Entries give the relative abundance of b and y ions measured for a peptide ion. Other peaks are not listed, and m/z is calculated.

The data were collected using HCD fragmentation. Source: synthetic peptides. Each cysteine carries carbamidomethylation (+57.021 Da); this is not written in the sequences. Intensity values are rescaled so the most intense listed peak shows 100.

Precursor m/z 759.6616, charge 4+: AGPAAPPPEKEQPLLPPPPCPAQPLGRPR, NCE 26
226.119 7 b3
297.156 13 b4
368.193 38 b5
449.243 2 y12(3+)
465.246 3 b6
513.945 23 y14(3+)
673.362 7 y12(2+)
692.367 3 b14(2+)
721.888 10 y13(2+)
748.909 3 b15(2+)
770.414 64 y14(2+)
825.449 5 y22(3+)
826.956 7 y15(2+)
857.800 23 y23(3+)
890.151 100 y24(3+)
913.830 5 y25(3+)
932.025 10 y17(2+)
1173.590 3 b12
1237.670 3 y22(2+)
1496.811 3 b15

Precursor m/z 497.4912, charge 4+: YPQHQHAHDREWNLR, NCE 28
175.119 1 y1
261.123 4 b2
375.856 1 y8(3+)
396.183 3 b6(2+)
399.535 4 y9(3+)
431.701 1 b7(2+)
437.238 6 y6(2+)
445.222 4 y10(3+)
487.908 1 y11(3+)
494.752 3 y7(2+)
526.241 1 b4
533.594 24 y12(3+)
563.281 13 y8(2+)
576.280 10 y13(3+)
598.800 13 y9(2+)
608.631 100 y14(3+)
667.329 10 y10(2+)
731.358 6 y11(2+)
799.888 10 y12(2+)

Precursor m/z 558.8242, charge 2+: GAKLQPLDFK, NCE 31
129.066 4 b2
147.113 35 y1
257.161 18 b3
294.181 100 y2
370.245 52 b4
409.208 14 y3
494.795 39 y8(2+)
498.303 38 b5
522.292 5 y4
595.356 1 b6
619.345 95 y5
708.440 4 b7
747.404 22 y6
823.467 34 b8
860.488 47 y7
970.536 4 b9
988.583 7 y8

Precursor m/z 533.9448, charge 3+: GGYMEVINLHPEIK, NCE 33
115.050 7 b2
147.113 21 y1
260.197 42 y2
278.114 66 b3
312.179 3 y5(2+)
368.721 2 y6(2+)
389.239 5 y3
409.154 3 b4
425.743 16 y7(2+)
482.285 35 y8(2+)
486.292 100 y4
531.819 27 y9(2+)
538.197 2 b5
596.340 25 y10(2+)
623.351 31 y5
661.860 20 y11(2+)
736.435 16 y6
850.478 47 y7
963.562 33 y8
1062.631 12 y9
1191.673 5 y10

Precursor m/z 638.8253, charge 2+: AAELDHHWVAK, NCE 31
143.081 66 b2
147.113 53 y1
218.150 100 y2
272.124 58 b3
317.218 26 y3
387.680 5 b7(2+)
389.211 18 y6(2+)
446.725 11 y7(2+)
480.720 42 b8(2+)
500.235 8 b5
503.298 39 y4
530.254 29 b9(2+)
565.773 24 b10(2+)
567.788 37 y9(2+)
603.307 39 y10(2+)
637.294 24 b6
640.357 50 y5
774.353 58 b7
777.415 39 y6
892.442 42 y7
960.432 42 b8
1005.526 26 y8
1059.501 53 b9
1130.538 21 b10
1134.569 16 y9
1205.606 5 y10

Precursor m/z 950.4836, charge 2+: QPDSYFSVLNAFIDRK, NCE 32
147.113 15 y1
303.214 65 y2
341.146 10 b3
418.241 18 y3
531.325 20 y4
678.393 22 y5
749.430 19 y6
863.473 63 y7
877.431 60 b15(2+)
886.454 11 y15(2+)
976.557 100 y8
1075.626 45 y9
1162.658 91 y10
1309.726 82 y11
1472.790 15 y12
1559.822 13 y13
1674.849 12 y14

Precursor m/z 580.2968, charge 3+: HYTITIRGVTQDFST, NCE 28
120.066 18 y1
207.098 17 y2
301.130 21 b2
402.177 2 b3
443.251 2 b7(2+)
515.261 1 b4
521.296 10 b9(2+)
562.291 6 y10(2+)
571.819 10 b10(2+)
635.849 11 b11(2+)
693.362 100 b12(2+)
766.896 38 b13(2+)
801.412 9 y14(2+)
810.412 15 b14(2+)
1041.584 1 b9
1385.717 2 b12

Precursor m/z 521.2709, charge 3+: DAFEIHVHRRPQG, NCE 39
187.071 22 b2
204.098 1 y2
301.151 10 y3
307.180 1 y5(2+)
334.140 3 b3
375.710 7 y6(2+)
425.244 15 y7(2+)
457.252 8 y4
463.182 2 b4
493.773 41 y8(2+)
550.315 77 y9(2+)
613.353 2 y5
614.837 100 y10(2+)
679.857 17 b11(2+)
688.371 93 y11(2+)
723.889 5 y12(2+)
750.412 2 y6

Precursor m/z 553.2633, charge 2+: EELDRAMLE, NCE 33
148.060 100 y1
259.092 29 b2
261.145 61 y2
619.323 20 y5
714.342 14 b6
734.350 37 y6
845.382 61 b7
847.434 90 y7
958.466 22 b8
976.477 6 y8

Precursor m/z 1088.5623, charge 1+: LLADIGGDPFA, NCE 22
334.176 13 y3
413.239 9 b4
449.203 3 y4
506.225 1 y5
526.324 13 b5
563.246 15 y6
583.345 7 b6
640.366 5 b7
676.330 10 y7
755.393 100 b8
791.357 7 y8
852.446 2 b9
862.394 8 y9
999.515 22 b10

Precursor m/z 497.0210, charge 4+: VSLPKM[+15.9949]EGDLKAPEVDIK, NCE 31
147.113 29 y1
187.108 30 b2
260.197 100 y2
350.697 17 y6(2+)
375.224 5 y3
386.216 5 y7(2+)
450.263 9 y8(2+)
474.292 7 y4
506.806 32 y9(2+)
530.280 4 y14(3+)
562.631 82 y15(3+)
564.319 2 y10(2+)
592.830 5 y11(2+)
600.326 20 y16(3+)
603.335 4 y5
629.336 34 y17(3+)
643.345 2 b12(2+)
657.351 3 y12(2+)
700.388 43 y6
730.869 7 y13(2+)
756.392 3 b14(2+)
771.425 31 y7
794.916 5 y14(2+)
843.443 20 y15(2+)
899.520 3 y8

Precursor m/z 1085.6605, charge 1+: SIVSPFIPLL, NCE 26
201.123 3 b2
245.186 2 y2
300.192 5 b3
342.239 53 y3
387.224 15 b4
484.277 6 b5
631.345 50 b6
699.444 39 y6
744.429 100 b7
786.476 13 y7
885.544 1 y8
954.566 9 b9

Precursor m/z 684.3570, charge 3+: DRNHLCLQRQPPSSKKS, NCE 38
106.050 20 y1
234.145 47 y2
262.122 4 b4(2+)
272.135 6 b2
318.664 4 b5(2+)
362.240 2 y3
398.680 11 b6(2+)
455.222 3 b7(2+)
519.251 3 b8(2+)
523.237 17 b4
597.301 26 b9(2+)
636.321 11 b5
661.331 27 b10(2+)
709.857 7 b11(2+)
730.409 10 y7
758.383 16 b12(2+)
801.900 17 b13(2+)
845.416 27 b14(2+)
909.463 100 b15(2+)
1037.495 4 b8